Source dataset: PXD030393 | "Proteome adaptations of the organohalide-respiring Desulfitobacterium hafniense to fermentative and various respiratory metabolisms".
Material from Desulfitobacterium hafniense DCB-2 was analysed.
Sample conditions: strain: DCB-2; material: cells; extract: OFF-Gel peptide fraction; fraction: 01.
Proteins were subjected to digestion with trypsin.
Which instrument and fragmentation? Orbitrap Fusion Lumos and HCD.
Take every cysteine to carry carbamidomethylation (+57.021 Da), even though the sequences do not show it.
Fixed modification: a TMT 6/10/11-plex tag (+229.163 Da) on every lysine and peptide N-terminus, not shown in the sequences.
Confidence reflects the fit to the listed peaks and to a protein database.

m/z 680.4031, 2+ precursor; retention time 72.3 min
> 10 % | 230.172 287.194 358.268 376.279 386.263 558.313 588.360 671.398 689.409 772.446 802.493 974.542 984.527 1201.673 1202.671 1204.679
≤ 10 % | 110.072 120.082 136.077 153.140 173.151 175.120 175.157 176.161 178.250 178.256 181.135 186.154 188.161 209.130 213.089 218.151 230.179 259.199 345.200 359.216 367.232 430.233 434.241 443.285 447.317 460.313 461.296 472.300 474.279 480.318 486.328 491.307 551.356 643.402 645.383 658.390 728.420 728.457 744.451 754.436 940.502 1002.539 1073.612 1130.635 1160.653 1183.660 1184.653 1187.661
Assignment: GVGDITPDK, almost certain, 99%
Chemical formula: C54[13C]8H104N12[15N]2O19; Monoisotopic mass: 1358.7811 Da; Precursor mass error: +7.7 ppm; Backbone bonds with an ion: 8 of 8; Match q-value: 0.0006; Taxon: Desulfitobacterium hafniense; Cleavage: one end was not made by the enzyme; Residues whose order the peaks leave open: none
Fragment ions:
213.089  int(PD)
230.172  cleaved tag
259.199  a1
287.194  b1
358.268  a2
376.279  y1
386.263  b2
443.285  b3
474.279  y2-NH3
491.307  y2
558.313  b4
588.360  y3
643.402  a5
671.398  b5
689.409  y4
744.451  a6
754.436  b6-H2O
772.446  b6
802.493  y5
974.542  y7
984.527  b8
1073.612  y8